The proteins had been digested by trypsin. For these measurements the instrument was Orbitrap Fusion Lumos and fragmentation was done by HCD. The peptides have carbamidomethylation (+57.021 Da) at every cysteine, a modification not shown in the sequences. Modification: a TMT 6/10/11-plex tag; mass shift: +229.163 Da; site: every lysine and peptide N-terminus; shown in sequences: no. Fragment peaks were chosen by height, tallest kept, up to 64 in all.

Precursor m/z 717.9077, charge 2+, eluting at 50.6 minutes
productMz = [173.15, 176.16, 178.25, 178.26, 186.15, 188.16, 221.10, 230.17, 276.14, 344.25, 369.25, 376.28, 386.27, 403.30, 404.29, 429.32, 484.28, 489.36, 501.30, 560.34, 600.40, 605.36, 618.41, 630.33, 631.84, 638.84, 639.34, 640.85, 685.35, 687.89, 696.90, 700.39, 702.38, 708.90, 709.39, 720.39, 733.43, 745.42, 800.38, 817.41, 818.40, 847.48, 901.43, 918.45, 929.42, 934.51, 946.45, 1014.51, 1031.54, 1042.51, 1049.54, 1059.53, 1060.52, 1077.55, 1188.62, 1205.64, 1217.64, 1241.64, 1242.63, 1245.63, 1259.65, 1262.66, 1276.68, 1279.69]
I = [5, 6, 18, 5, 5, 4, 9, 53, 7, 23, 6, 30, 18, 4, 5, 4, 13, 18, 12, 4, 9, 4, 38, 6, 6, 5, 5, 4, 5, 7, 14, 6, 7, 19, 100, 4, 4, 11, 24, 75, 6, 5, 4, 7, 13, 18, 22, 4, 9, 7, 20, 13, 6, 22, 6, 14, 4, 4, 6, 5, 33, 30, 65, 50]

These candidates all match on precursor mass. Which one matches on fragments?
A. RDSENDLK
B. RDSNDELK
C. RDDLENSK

Option B.

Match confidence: 99%
Peak assignments: cleaved tag 230.17 | y1 376.28 | b1 386.27 | b2-NH3 484.28 | y2 489.36 | b2 501.30 | a3 560.34 | y3-H2O 600.40 | y3 618.41 | b4-NH3 685.35 | b4 702.38 | p-H2O++ 708.90 | p-NH3++ 709.39 | y4 733.43 | b5-NH3 800.38 | b5 817.41 | y5 847.48 | a6 918.45 | b6-NH3 929.42 | y6 934.51 | b6 946.45 | y7-H2O 1031.54 | b7-NH3 1042.51 | y7 1049.54 | b7 1059.53